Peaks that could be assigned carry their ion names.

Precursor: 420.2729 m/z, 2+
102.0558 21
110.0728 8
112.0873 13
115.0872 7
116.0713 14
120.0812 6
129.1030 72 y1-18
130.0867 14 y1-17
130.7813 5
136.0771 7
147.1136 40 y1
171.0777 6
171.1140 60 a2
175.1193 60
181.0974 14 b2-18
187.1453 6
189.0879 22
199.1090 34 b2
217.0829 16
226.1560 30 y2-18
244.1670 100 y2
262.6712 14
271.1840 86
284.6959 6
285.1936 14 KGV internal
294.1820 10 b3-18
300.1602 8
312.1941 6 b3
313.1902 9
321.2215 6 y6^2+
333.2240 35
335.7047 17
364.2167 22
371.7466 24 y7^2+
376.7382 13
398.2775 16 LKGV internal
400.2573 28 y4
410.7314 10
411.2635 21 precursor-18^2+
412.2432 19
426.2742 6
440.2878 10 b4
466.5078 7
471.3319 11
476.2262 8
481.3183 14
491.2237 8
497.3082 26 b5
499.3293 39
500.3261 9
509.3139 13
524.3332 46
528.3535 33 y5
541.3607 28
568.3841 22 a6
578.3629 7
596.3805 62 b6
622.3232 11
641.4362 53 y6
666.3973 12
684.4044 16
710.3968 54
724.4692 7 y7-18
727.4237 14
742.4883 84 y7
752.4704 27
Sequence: PTLKGVPK
Estimated confidence: firm
PTMs: none; Formula: C39H70N10O10; Theoretical neutral mass: 838.5276 Da; Error: +4.3 ppm; Bond coverage: 7 of 7; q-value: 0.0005

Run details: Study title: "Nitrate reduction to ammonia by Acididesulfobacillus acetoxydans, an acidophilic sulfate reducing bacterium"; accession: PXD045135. Sample origin: Acididesulfobacillus acetoxydans. Conditions of this sample: strain: DSM 29876; material: cells; medium: anoxic basal medium with glycerol and yeast extract; time: mid-exponential phase; treatment: sulfate as electron acceptor (20 mM sulfate). Digest: trypsin. Instrument used: Orbitrap Exploris 480. Fragmentation used: HCD.